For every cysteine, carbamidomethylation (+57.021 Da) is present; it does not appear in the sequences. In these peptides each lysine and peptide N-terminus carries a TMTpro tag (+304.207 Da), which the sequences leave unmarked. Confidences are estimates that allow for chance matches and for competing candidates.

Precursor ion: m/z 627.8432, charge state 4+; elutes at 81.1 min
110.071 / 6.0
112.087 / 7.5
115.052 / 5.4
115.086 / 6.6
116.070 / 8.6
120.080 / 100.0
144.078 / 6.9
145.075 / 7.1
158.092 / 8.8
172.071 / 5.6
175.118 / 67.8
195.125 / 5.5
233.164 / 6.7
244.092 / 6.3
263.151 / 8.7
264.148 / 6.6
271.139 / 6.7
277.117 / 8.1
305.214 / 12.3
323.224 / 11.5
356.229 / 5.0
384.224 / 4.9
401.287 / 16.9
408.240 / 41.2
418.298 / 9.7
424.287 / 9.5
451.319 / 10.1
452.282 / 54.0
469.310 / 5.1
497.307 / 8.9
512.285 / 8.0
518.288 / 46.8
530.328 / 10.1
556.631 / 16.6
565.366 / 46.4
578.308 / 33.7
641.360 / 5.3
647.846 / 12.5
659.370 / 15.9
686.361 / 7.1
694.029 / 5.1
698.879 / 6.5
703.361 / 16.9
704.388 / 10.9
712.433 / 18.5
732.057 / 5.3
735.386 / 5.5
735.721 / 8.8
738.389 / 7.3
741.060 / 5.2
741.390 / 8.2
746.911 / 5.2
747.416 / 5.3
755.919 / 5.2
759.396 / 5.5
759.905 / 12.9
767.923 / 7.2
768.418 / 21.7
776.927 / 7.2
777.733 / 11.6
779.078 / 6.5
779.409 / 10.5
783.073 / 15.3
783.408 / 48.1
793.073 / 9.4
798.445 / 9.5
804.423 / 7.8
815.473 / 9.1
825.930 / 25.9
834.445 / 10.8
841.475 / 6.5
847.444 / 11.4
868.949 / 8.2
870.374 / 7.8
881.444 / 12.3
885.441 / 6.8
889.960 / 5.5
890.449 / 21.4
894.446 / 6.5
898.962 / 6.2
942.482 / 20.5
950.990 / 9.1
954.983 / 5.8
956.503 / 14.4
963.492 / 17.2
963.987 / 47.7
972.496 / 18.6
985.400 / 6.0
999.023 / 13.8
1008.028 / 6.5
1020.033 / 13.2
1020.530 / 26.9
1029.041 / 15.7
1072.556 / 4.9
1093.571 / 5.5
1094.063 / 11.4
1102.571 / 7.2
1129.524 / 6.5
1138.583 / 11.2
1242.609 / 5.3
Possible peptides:
#1 FIFEDQIRPQDREELLR 0.99
PTMs: only the fixed ones
Chemical formula: C106[13C]7H179N29[15N]2O33
Theoretical neutral mass: 2507.3457 Da
Share of listed intensity explained: 66%
Cleavages seen: 12 of 16
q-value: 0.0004
From protein: Band 3 anion transport protein (SLC4A1, P02730)
Residues: 139-155
Precursor neutral mass: 2507.344 Da
Residues the ladder does not order: Q6-R8, P9-D11
Fragment assignments:
112.087	imm. R-NH3
120.080	imm. F
158.092	y1-NH3
175.118	y1
244.092	int DQ
277.117	int FE
305.214	tag ion
401.287	y3
408.240	y6++
424.287	a1
452.282	b1
518.288	y12+++
530.328	y4
556.631	y13+++
565.366	b2
578.308	y9++
641.360	y5-H2O
647.846	y10-NH3++
659.370	y5
686.361	y16+++
703.361	b14+++
704.388	y11-NH3++
712.433	b3
741.060	b15+++
741.390	b15+++ iso1
767.923	y12-H2O++
768.418	y12-NH3++
776.927	y12++
798.445	y6-NH3
815.473	y6
825.930	y13-NH3++
834.445	y13++
841.475	b4
847.444	b11++
889.960	y14-H2O++
890.449	y14-NH3++
898.962	y14++
956.503	b5
963.492	y15-H2O++
963.987	y15-NH3++
972.496	y15++
1020.033	y16-H2O++
1020.530	y16-NH3++
1029.041	y16++
1102.571	b15-NH3++
1138.583	y9-NH3

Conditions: Sample from Homo sapiens. Digestion of the proteins employed trypsin. The instrument was Orbitrap Exploris 480, and the fragmentation method was HCD.